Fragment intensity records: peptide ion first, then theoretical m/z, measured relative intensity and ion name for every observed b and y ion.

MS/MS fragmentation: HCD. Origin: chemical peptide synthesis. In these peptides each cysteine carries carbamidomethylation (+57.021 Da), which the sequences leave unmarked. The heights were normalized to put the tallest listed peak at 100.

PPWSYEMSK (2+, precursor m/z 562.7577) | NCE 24
147.113	14	y1
195.113	6	b2
234.145	14	y2
365.185	13	y3
381.192	2	b3
465.705	5	y7++
468.224	2	b4
514.231	100	y8++
657.291	2	y5
744.323	13	y6
760.330	15	b6
891.371	18	b7
930.403	18	y7
978.403	12	b8
1027.455	34	y8

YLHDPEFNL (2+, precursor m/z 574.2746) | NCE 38
132.102	23	y1
246.145	13	y2
265.124	3	b4++
277.155	3	b2
313.650	2	b5++
414.214	58	b3
529.241	100	b4
626.293	10	b5
755.336	39	b6
902.404	9	b7
1016.447	3	b8

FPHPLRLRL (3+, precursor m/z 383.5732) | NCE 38
132.102	1	y1
245.128	6	b2
279.198	4	y4++
288.203	7	y2
335.740	3	y5++
382.187	1	b3
384.266	100	y6++
401.287	9	y3
452.796	48	y7++
501.322	11	y8++
557.388	5	y4
670.472	2	y5
767.525	21	y6

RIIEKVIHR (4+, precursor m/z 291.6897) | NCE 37
156.593	5	y2++
175.119	100	y1
213.135	2	y3++
270.192	83	b2
312.178	61	y2
326.716	2	y5++
383.277	13	b3
425.262	77	y3
512.319	4	b4
524.330	70	y4
640.414	4	b5
652.425	8	y5
781.468	2	y6

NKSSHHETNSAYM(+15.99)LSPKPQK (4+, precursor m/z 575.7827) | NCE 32
147.113	24	y1
346.167	18	b6++
372.224	91	y3
410.688	22	b7++
554.268	32	b5
561.750	19	b10++
597.268	100	b11++
597.372	87	y5
678.800	83	b12++
684.404	61	y6
686.662	23	y18+++
752.318	52	b13++
797.488	44	y7

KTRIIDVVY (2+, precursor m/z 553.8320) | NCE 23
182.081	16	y1
281.150	11	y2
364.227	2	b6++
380.218	1	y3
386.251	1	b3
413.761	21	b7++
463.295	100	b8++
499.335	1	b4
612.419	2	b5
727.446	5	b6
826.515	23	b7
925.583	18	b8
978.562	2	y8

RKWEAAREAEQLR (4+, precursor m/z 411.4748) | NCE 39
143.105	1	b2++
175.119	100	y1
236.145	15	b3++
248.138	1	b6+++
285.203	39	b2
288.203	24	y2
300.172	4	b7+++
300.666	4	b4++
336.185	2	b5++
343.186	4	b8+++
366.865	2	b9+++
371.703	1	b6++
409.879	1	b10+++
416.262	30	y3
449.754	6	b7++
451.246	4	y7++
486.765	31	y8++
514.275	13	b8++
522.283	78	y9++
545.304	14	y4
549.794	6	b9++
586.805	41	y10++
600.325	21	b4
614.315	14	b10++
616.341	22	y5
671.362	3	b5
679.844	4	y11++
742.399	2	b6
745.384	21	y6

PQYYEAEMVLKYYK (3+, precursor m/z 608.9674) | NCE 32
147.113	32	y1
226.119	93	b2
310.176	33	y2
357.713	11	y5++
389.182	46	b3
407.247	13	y6++
472.767	37	y7++
473.239	58	y3
552.245	27	b4
572.807	13	y9++
601.334	60	y4
637.328	15	y10++
681.288	59	b5
714.419	100	y5
718.860	30	y11++
752.325	42	b6
758.363	4	b12++
800.392	41	y12++
813.487	69	y6
881.368	66	b7
944.527	51	y7
1012.408	23	b8
1073.570	26	y8
1111.476	4	b9
1144.607	29	y9
1273.650	20	y10
1436.713	9	y11

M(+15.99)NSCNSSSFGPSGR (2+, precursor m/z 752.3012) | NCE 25
175.119	5	y1
232.140	16	y2
262.086	51	b2
319.172	4	y3
349.118	26	b3
416.225	46	y4
473.247	100	y5
509.148	9	b4
578.246	4	y11++
620.315	45	y6
621.762	9	y12++
623.191	11	b5
678.784	2	y13++
707.347	42	y7
710.223	10	b6
794.379	44	y8
797.255	5	b7
881.411	35	y9
884.287	4	b8
995.454	35	y10
1031.356	11	b9
1088.377	8	b10
1155.485	37	y11
1242.517	41	y12
1272.462	2	b12
1356.560	2	y13

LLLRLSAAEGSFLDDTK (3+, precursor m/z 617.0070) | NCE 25
147.113	34	y1
227.175	39	b2
248.160	20	y2
369.687	32	y6++
419.779	26	b8++
478.214	46	y4
484.300	28	b9++
496.361	13	b4
512.811	22	b10++
591.298	83	y5
738.367	52	y6
767.514	36	b7
811.923	88	y15++
825.399	36	y7
838.551	49	b8
868.465	22	y16++
882.420	100	y8
967.594	15	b9
1011.463	22	y9

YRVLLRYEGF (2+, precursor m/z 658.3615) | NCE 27
166.086	22	y1
223.108	32	y2
320.172	23	b2
352.150	4	y3
401.258	26	b6++
419.240	8	b3
482.790	6	b7++
515.214	6	y4
532.324	11	b4
547.311	100	b8++
575.822	19	b9++
576.830	13	y9++
645.408	18	b5
671.315	19	y5
897.483	37	y7
996.551	84	y8

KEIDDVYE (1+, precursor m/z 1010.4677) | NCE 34
148.060	2	y1
258.145	48	b2
311.124	30	y2
371.229	71	b3
486.256	90	b4
601.283	100	b5
700.351	80	b6
753.330	2	y6
863.415	24	b7